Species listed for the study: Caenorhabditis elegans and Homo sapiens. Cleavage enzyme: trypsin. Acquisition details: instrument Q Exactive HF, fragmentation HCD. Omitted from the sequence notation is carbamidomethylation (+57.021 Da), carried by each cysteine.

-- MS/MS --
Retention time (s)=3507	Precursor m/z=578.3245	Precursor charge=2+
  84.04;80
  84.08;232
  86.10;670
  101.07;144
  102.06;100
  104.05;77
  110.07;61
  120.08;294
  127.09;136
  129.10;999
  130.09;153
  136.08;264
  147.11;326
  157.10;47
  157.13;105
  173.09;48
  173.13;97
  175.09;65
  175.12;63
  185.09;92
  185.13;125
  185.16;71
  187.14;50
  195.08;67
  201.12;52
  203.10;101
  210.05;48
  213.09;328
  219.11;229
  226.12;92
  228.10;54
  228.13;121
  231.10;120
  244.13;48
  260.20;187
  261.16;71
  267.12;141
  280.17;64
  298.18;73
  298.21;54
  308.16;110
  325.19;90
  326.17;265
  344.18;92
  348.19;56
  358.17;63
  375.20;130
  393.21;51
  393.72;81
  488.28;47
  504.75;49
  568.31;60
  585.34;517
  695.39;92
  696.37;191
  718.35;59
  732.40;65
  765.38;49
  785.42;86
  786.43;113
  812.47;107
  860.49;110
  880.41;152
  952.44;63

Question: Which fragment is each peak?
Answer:
y1 147.11
y2 261.16
y3 375.20
y4 488.28
y5 585.34
y7 812.47
b2 231.10
b3 344.18
y1-H2O 129.10
y1-NH3 130.09
y2-NH3 244.13
y3-NH3 358.17
y5-NH3 568.31
y6-NH3 696.37
b2-H2O 213.09
b3-H2O 326.17
a1 102.06
a2 203.10
VQP internal 325.19
immonium E-H2O 84.04
immonium K-NH3 84.08
immonium L/I 86.10
immonium Q 101.07

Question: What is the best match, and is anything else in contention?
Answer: ETIVQPLNNK
Confidence in the match: 99%

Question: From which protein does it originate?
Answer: NADH dehydrogenase [ubiquinone] 1 beta subcomplex subunit 10 (ndub-10, Q93831, Caenorhabditis elegans), residues 53 to 62.

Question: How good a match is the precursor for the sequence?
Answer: The computed m/z is 578.3220; the error is therefore +4.2 ppm.

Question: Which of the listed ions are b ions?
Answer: b2 and b3.